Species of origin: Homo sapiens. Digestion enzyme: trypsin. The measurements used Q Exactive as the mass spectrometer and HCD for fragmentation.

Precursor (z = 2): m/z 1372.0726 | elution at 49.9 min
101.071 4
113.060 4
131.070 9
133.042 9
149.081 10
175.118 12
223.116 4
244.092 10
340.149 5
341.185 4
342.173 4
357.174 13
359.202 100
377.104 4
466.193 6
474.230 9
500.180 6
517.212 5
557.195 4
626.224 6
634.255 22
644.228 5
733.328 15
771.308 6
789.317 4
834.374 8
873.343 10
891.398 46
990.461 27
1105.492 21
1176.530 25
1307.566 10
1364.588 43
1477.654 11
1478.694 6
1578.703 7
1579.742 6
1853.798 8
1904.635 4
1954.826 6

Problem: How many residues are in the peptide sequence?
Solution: Peptide length = 25 residues.

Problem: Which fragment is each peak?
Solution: a1 (101.071), imm. C(cam) (133.042), y1 (175.118), b2 (244.092), b3-NH3 (340.149), y3-NH3 (342.173), b3 (357.174), y3 (359.202), y4 (474.230), b4-NH3 (500.180), b4 (517.212), b5-NH3 (557.195), y5 (634.255), b6-NH3 (644.228), y6 (733.328), b7-H2O (771.308), b7 (789.317), y7 (834.374), b8-NH3 (873.343), y8 (891.398), y9 (990.461), y10 (1105.492), y11 (1176.530), y12 (1307.566), y13 (1364.588), y14 (1477.654), y15 (1578.703), y17 (1853.798), y18 (1954.826)

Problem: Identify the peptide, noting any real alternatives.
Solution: QDLC(cam)GSQTC(cam)DTLGMADVGTVC(cam)DPSR (prob. 99%)

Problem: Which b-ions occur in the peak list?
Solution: b2, b3, b4 and b7.

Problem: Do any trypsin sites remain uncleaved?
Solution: The peptide contains none.

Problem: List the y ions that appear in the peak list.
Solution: y1, y3, y4, y5, y6, y7, y8, y9, y10, y11, y12, y13, y14, y15, y17 and y18.

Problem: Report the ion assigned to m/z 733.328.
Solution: At m/z 733.328: y6, corresponding to the last 6 residues (VCDPSR), charge 1+.